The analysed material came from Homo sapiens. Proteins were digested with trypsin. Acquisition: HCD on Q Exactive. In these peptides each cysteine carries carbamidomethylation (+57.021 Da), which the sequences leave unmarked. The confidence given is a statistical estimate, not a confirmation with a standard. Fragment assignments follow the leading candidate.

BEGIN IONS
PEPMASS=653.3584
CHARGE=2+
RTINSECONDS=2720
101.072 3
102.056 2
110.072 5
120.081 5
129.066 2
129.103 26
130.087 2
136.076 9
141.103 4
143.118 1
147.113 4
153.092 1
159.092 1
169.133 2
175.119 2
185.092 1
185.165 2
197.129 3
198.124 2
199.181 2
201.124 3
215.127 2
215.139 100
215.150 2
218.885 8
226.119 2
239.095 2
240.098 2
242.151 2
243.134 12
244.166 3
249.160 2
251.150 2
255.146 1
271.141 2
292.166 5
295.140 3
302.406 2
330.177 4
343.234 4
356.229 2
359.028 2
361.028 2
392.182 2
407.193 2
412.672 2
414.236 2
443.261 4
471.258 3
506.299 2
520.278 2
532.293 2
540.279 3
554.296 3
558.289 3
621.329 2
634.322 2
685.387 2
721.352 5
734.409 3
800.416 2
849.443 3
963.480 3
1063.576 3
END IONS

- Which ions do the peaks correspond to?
  y2 at 215.14, y3 at 343.23, y4 at 506.30, y5 at 621.33, y6 at 734.41, y8 at 1063.58, y8++ at 532.29, b2 at 243.13, b5 at 685.39, b6 at 800.42, b7 at 963.48, y2-H2O at 197.13, b4-H2O at 554.30, internal-YK at 292.17, internal-SK(+114.04) at 330.18, internal-K(+114.04)L at 356.23, internal-LDY at 392.18, internal-DYK at 407.19, internal-SK(+114.04)L at 443.26, internal-K(+114.04)LD at 471.26, internal-LDYK at 520.28, internal-SK(+114.04)LD at 558.29, internal-K(+114.04)LDY at 634.32, immonium E at 102.06, immonium Y at 136.08

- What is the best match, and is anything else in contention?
  * LESK(+114.04)LDYKPV 99%

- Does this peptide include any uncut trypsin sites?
  It has none.